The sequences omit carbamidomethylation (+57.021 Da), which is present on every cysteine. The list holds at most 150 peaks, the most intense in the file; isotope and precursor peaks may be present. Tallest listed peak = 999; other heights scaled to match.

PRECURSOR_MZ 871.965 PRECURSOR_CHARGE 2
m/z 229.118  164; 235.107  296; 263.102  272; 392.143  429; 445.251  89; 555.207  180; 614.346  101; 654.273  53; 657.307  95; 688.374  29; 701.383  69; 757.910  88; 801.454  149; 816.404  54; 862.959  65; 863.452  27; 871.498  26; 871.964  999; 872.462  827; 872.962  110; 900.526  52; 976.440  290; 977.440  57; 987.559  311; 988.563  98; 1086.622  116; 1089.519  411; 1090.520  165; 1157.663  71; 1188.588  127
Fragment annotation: 445.251 -> y4, 688.374 -> y6 +KD, 801.454 -> y7 +I, 900.526 -> y8 +V, 987.559 -> y9 +S, 1086.622 -> y10 +V, 1157.663 -> y11 +A, 757.910 -> y14 2+ +VEE, 229.118 -> b2 +EV, 657.307 -> b6, 862.959 -> precursor-H2O 2+, 871.964 -> precursor 2+, 872.462 -> precursor 2+ 13C, 872.962 -> precursor 2+ 13C2, 988.563 -> y9 13C
Possible peptides: {"EVVEEAVSVIKDAQAR": "99%"}
Intensity explained: 56%; Bond coverage: 8 of 15; Protein match: Energy-dependent translational throttle protein EttA (ettA, Q88Q24); Location: 88-103; Precursor neutral mass: 1741.915 Da; Residues whose order the peaks leave open: E1-V2, V3-E5, K11-D12, A13-R16

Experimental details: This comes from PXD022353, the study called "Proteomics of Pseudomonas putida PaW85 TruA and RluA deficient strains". Derived from Pseudomonas putida KT2440. Digestion: trypsin. Acquisition instrument: LTQ Orbitrap XL.